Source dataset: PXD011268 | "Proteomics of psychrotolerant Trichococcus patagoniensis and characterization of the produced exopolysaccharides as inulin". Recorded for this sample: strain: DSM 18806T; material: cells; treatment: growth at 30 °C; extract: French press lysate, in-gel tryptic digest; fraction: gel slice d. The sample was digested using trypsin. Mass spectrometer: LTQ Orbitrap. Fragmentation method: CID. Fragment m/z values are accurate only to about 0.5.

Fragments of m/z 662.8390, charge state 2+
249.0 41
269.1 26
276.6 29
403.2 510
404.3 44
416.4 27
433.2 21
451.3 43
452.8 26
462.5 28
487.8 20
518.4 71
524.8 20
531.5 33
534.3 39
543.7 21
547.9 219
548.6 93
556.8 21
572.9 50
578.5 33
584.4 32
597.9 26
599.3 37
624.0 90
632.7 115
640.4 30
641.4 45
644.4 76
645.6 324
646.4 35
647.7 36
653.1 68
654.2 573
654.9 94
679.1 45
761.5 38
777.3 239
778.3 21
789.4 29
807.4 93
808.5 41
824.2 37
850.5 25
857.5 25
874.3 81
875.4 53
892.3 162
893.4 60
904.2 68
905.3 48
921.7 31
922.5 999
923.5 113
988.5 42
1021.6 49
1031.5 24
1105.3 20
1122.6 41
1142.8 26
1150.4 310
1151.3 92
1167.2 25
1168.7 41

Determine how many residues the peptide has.
10 residues.

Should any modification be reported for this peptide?
No, nothing to report.

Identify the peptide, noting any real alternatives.
YLRDMKDVER (almost certain, 99%)

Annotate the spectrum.
a2 249.0
y3 403.2
y3 iso1 404.3
b3 433.2
y4 518.4
b4 548.6
p-H2O++ 654.2
y6 777.3
y6 iso1 778.3
b6-H2O 789.4
b6 807.4
b6 iso1 808.5
y7-H2O 874.3
y7 892.3
y7 iso1 893.4
b7 922.5
b7 iso1 923.5
b8 1021.6
y8-NH3 1031.5
b9 1150.4
b9 iso1 1151.3